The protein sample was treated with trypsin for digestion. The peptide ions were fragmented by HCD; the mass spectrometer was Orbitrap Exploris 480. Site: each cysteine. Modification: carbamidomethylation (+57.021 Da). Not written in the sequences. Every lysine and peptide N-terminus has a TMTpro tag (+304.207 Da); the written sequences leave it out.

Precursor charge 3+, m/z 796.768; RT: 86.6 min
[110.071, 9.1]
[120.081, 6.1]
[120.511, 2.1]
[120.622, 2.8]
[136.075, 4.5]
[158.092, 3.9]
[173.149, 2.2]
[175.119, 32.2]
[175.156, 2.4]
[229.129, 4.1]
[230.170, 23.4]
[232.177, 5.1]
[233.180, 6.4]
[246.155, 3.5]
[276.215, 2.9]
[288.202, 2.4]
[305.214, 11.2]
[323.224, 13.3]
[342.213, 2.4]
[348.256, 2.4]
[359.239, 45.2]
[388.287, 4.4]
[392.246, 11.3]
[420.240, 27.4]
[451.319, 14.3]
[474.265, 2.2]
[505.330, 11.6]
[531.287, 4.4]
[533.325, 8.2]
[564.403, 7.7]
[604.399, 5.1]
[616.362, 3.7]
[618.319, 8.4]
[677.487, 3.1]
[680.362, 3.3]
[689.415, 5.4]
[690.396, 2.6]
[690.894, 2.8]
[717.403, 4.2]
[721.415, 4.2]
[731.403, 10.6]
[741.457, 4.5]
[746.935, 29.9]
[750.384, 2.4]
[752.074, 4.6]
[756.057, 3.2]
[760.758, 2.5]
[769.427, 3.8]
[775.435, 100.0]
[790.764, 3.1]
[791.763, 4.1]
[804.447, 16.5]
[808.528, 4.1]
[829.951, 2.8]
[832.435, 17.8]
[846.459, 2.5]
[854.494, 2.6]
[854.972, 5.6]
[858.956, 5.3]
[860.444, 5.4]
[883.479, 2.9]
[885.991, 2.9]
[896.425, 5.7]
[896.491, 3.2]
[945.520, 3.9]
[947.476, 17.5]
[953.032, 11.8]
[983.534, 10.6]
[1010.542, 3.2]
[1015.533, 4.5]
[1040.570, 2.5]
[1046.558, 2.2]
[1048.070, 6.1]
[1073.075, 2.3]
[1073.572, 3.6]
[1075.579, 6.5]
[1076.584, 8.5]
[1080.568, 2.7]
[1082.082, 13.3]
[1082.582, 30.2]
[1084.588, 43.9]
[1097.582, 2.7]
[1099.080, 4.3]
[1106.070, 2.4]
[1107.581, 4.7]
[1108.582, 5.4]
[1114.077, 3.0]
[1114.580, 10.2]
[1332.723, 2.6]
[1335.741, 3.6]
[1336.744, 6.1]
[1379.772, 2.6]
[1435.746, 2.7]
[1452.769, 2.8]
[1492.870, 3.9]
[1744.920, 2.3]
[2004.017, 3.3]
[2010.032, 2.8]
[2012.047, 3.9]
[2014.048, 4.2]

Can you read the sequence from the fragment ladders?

The neutral mass is 2387.282 Da for the 3+ precursor at m/z 796.768.

y ladder, starting at 19.018 for water plus a proton, read from the C-terminus:
y1 175.119: +156.101 = R
y2 246.155: +71.036 = A
y3 359.239: +113.084 = L/I
y4 474.265: +115.026 = D
y5 531.287: +57.022 = G
y6 618.319: +87.032 = S
y7 731.403: +113.084 = L/I
y8 860.444: +129.041 = E
y9 947.476: +87.032 = S
y10 1379.772: +432.296 = K(+304.21)
y11 1492.870: +113.098 = L/I
MH+ exceeds the last y ion by 895.42, corresponding to an unresolved gap

b series, read from the N-terminus, starting from a proton (1.007):
b1 420.240: +419.233 = D with the terminal +304.21
b2 533.325: +113.085 = L/I
b3 680.362: +147.037 = M(+15.99)
b5 896.425: +216.063 = possibly D + T, or E + S (order not shown)

These steps get as far as DLM(ox){216.063}LKSELSGDLAR, leaving the gaps open. Each L may be isoleucine.

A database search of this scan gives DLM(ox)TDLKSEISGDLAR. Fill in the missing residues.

216.063 Da is TD, whose residues add up to 216.075.
Calculated mass 2387.286 Da; observed 2387.282 Da.

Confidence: 0.99
Explained peaks: y1-NH3 = 158.092; y1 = 175.119; y2-NH3 = 229.129; y2 = 246.155; intact tag = 305.214; y3-NH3 = 342.213; y3 = 359.239; a1 = 392.246; b1 = 420.240; y4 = 474.265; a2 = 505.330; y5 = 531.287; b2 = 533.325; b3-CH4SO = 616.362; y6 = 618.319; b3 = 680.362; y10 2+ = 690.396; y10 2+ M+1 = 690.894; b7 2+ = 721.415; y7 = 731.403; y11 2+ = 746.935; prec-CH4SO 3+ = 775.435; prec-H2O 3+ = 790.764; y12 2+ = 804.447; b5-CH4SO = 832.435; y13-NH3 2+ = 846.459; y13 2+ = 854.972; y8 = 860.444; b10 2+ = 885.991; b5 = 896.425; b6-CH4SO = 945.520; y9 = 947.476; b13 2+ = 1015.533; b15-NH3 2+ = 1099.080; y10 = 1379.772; y11 = 1492.870; b13-H2O = 2012.047